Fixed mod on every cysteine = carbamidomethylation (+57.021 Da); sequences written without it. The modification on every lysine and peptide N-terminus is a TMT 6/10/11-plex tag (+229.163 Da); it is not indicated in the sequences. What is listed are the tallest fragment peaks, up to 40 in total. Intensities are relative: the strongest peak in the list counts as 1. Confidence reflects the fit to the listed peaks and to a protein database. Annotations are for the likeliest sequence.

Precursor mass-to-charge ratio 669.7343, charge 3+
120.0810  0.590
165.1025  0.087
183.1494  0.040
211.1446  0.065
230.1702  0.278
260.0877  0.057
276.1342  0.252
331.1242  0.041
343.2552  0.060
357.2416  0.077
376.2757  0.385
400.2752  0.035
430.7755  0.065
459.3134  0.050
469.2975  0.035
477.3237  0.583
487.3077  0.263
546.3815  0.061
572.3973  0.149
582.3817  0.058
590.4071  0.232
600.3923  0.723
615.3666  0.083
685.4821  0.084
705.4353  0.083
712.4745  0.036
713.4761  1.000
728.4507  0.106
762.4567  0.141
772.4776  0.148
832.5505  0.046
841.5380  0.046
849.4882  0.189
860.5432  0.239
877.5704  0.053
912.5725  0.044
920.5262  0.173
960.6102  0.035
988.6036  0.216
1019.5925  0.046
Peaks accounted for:
120.0810  imm. F
230.1702  intact tag
260.0877  internal SGD
276.1342  internal FQ
331.1242  internal ASGD
343.2552  b1
376.2757  y1
400.2752  b2
459.3134  a3
469.2975  b3-18
477.3237  y2
487.3077  b3
572.3973  y3-18
582.3817  b4-18
590.4071  y3
600.3923  b4
685.4821  a5
705.4353  y4
713.4761  b5
762.4567  y5
832.5505  a6
849.4882  y6
860.5432  b6
920.5262  y7
960.6102  a7
988.6036  b7
1019.5925  y8
Suggested sequence: IGSIIFQVASGDITK [very high, 99%]
Elemental formula: C86[13C]8H157N19[15N]2O26
Calculated mass: 2006.1818 Da
Bond coverage: 14 of 14
Protein's organism: Homo sapiens
Neutral mass: 2006.181 Da
Order not fixed by the main ion series: none

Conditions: The biological material was derived from Homo sapiens. Sample details: material: lung tissue; clinical group: never-smoker lung adenocarcinoma without EGFR or ALK alteration; extract: tryptic peptides, high-pH reversed-phase fraction, global proteome; fraction: 5. The digestion used trypsin. Which instrument and fragmentation? Q Exactive and HCD.